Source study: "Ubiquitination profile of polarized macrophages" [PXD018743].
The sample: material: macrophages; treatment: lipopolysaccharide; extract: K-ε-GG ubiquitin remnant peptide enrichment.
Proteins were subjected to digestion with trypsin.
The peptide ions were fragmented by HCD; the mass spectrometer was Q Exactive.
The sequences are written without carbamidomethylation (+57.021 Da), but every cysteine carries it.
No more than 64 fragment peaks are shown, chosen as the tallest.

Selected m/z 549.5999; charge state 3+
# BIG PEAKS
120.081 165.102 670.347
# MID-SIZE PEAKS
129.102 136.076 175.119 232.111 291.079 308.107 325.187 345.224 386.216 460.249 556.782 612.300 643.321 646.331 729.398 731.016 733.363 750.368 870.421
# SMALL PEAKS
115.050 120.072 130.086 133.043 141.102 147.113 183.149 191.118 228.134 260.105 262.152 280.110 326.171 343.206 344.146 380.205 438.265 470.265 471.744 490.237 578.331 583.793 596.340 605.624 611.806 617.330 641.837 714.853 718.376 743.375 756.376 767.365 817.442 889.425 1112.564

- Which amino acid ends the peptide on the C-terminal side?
  R, arginine.

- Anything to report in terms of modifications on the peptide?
  Yes. The peptide carries the following: a diglycine remnant of ubiquitin on K5.

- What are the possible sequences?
    FCVQK[+114.0429]HSWDGLR (prob. 99%)

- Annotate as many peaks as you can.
  175.12 is y1+ +R, 345.22 is y3+ +GL, 460.25 is y4+ +D, 646.33 is y5+ +W, 733.36 is y6+ +S, 870.42 is y7+ +H, 1112.56 is y8+ +K[+114.0429], 556.78 is y8++, 670.35 is y10++ +VQ, 750.37 is y11++ +C, 308.11 is b2+ +FC, 611.81 is y9-H2O++, 612.30 is y9-NH3++, 280.11 is a2+, 228.13 is int. VQ, 232.11 is int. CV-CO, 260.11 is int. CV, 380.21 is int. K[+114.0429]H, 120.08 is F immonium, 133.04 is C(cam) immonium

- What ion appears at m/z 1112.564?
  m/z 1112.564: y8+, the last 8 residues (KHSWDGLR), charge 1+.

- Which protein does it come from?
  Dipeptidyl peptidase 9 (Dpp9, Q8BVG4), residues 23 to 34.

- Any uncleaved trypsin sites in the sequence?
  None.

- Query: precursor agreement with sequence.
  Computed m/z 549.6001, giving -0.3 ppm error.